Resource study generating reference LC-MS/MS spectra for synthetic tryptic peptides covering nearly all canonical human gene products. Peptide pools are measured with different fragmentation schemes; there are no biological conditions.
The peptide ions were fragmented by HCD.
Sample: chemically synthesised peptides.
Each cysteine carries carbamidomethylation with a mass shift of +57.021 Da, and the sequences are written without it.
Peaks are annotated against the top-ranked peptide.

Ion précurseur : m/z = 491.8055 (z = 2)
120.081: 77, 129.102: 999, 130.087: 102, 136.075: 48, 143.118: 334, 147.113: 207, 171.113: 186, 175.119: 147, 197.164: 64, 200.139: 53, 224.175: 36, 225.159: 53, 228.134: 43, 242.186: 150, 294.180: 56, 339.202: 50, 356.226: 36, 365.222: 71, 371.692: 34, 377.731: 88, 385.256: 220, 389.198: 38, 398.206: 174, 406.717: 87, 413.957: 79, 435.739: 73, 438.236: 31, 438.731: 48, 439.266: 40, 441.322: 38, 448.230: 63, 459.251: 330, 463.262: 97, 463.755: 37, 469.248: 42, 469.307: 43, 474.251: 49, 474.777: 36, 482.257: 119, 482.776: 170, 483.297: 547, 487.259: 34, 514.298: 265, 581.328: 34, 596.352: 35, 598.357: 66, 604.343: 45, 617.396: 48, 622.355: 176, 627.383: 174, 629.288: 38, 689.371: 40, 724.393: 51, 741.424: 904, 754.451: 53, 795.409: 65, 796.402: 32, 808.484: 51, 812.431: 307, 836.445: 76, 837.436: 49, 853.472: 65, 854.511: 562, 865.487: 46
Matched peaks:
- y(1), 175.119
- int. LN-CO, 200.139
- b(2)-H2O, 224.175
- b(2)-NH3, 225.159
- int. LN, 228.134
- b(2), 242.186
- b(3)-NH3, 339.202
- b(3), 356.226
- y(3), 385.256
- a(4), 441.322
- b(4), 469.307
- precursor-NH3++, 483.297
- y(4), 514.298
- b(5)-NH3, 581.328
- b(5), 598.357
- y(5), 627.383
- y(6)-NH3, 724.393
- y(6), 741.424
- b(7), 808.484
- y(7), 854.511
Call: KLNIEPLR 0.99
Modified residues: none; Mass error: -0.7 ppm; Explained intensity: 42%